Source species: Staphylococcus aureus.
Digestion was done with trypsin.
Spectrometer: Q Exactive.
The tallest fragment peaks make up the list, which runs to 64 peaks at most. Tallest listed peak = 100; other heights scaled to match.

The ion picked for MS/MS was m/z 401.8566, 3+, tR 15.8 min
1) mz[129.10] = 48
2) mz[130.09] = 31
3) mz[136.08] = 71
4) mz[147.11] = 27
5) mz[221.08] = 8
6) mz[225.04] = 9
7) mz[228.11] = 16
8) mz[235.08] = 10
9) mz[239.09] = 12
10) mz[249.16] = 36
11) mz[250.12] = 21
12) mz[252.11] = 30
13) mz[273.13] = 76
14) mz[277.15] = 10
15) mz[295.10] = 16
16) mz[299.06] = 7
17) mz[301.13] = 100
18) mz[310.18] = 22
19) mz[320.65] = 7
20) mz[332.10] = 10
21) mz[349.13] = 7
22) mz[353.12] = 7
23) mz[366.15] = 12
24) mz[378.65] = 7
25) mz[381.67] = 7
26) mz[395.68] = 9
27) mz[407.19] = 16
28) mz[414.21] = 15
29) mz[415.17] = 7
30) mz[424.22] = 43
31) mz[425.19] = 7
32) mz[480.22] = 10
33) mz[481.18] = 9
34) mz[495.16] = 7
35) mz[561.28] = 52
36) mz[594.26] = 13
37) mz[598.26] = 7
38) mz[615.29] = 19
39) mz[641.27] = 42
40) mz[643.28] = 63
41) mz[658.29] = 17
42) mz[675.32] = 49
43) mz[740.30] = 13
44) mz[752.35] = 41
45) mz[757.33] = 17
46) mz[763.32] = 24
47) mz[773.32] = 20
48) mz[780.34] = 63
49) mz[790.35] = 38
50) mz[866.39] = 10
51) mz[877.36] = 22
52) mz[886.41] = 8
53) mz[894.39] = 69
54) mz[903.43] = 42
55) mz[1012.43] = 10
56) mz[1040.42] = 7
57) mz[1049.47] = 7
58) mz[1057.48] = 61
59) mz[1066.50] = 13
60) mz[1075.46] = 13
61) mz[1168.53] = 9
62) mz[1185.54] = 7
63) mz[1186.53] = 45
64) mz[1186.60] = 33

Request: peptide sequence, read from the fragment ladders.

With a charge of 3+, the precursor at m/z 401.8566 amounts to 1202.548 Da as a neutral molecule.

Stepping through the y ions from the C-terminus, beginning from water plus a proton (19.018):
y1 147.11: +128.09 = K
y2 310.18: +163.07 = Y
y3 424.22: +114.04 = N
y4 561.28: +137.06 = H
y5 675.32: +114.04 = N
y6 790.35: +115.03 = D
y7 903.43: +113.08 = L/I
y8 1066.50: +163.07 = Y
From the last y ion to the intact peptide (MH+): 137.06 = H

Reading the b ions from the N-terminus, with a proton (1.007) as the start:
b2 301.13: +300.12 = a gap consistent with H + Y, or N + W
b3 414.21: +113.08 = L/I
b5 643.28: +229.07 = a gap consistent with D + N
b6 780.34: +137.06 = H
b7 894.39: +114.05 = N
What is left from the last b ion to MH+ less water: 291.15 = a gap consistent with K + Y

The match is HYLDNHNYK (calculated mass 1202.547 Da). The steps do not tell L from I, so the letters chosen there are not shown by the ladders.

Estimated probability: 0.99
Annotated peaks: 129.10: y1-18; 130.09: y1-17; 136.08: imm. Y; 147.11: y1; 249.16: internal YL-28; 252.11: internal NH; 273.13: a2; 277.15: internal YL; 301.13: b2; 310.18: y2; 366.15: internal NHN; 381.67: b6-18^2; 395.68: y6^2; 407.19: y3-17; 414.21: b3; 415.17: internal HNY; 424.22: y3; 480.22: internal LDNH; 481.18: internal DNHN; 561.28: y4; 615.29: a5; 643.28: b5; 658.29: y5-17; 675.32: y5; 752.35: a6; 763.32: b6-17; 773.32: y6-17; 780.34: b6; 790.35: y6; 866.39: a7; 877.36: b7-17; 886.41: y7-17; 894.39: b7; 903.43: y7; 1040.42: b8-17; 1049.47: y8-17; 1066.50: y8